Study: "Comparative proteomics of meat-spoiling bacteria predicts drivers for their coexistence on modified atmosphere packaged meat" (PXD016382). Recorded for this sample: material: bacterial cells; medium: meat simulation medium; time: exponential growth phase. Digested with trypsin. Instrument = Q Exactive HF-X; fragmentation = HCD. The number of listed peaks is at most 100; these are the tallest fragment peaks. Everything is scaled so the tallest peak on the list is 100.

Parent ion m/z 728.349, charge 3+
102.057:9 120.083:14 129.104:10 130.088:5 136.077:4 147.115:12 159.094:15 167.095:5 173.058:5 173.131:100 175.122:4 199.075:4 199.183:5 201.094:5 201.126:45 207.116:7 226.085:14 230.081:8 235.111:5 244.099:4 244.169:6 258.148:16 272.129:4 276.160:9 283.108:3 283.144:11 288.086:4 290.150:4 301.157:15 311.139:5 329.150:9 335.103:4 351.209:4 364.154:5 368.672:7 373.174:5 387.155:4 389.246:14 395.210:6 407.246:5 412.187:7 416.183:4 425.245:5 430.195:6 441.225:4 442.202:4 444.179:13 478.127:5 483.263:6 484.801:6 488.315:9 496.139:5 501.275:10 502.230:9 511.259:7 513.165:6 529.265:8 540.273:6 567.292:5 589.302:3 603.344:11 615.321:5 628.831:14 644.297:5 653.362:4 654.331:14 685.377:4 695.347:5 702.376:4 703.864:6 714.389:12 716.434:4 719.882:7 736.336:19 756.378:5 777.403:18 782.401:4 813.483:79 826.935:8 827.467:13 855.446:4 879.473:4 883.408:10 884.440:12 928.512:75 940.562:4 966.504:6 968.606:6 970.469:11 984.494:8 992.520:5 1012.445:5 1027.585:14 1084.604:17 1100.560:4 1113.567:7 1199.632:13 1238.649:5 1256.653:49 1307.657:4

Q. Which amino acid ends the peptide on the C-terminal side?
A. Lysine, K.

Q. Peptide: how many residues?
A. 19 amino acid residues.

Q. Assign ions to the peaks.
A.
mz,ion
147.115,y1 +K
351.209,y3 +GF
567.292,y5 +SE
695.347,y6 +Q
879.473,y8 +AI
966.504,y9 +S
1113.567,y10 +F
1307.657,y11 +H(cam)
654.331,y11(2+)
703.864,y12(2+) +V
777.403,y13(2+) +F
826.935,y14(2+) +V
884.440,y15(2+) +D
970.469,y17(2+) +GD
244.099,b2 +EN
129.104,y1-H2O
130.088,y1-NH3
226.085,b2-H2O
283.108,b3-H2O
513.165,b5-H2O
736.336,b13-NH3(2+)
102.057,a1
120.083,Imm-F

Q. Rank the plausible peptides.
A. {"ENGDDVFVH(cam)FSAIQSEGFK": 0.90}

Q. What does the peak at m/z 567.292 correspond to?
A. The ion y5 accounts for m/z 567.292: the last 5 residues (SEGFK), charge 1+.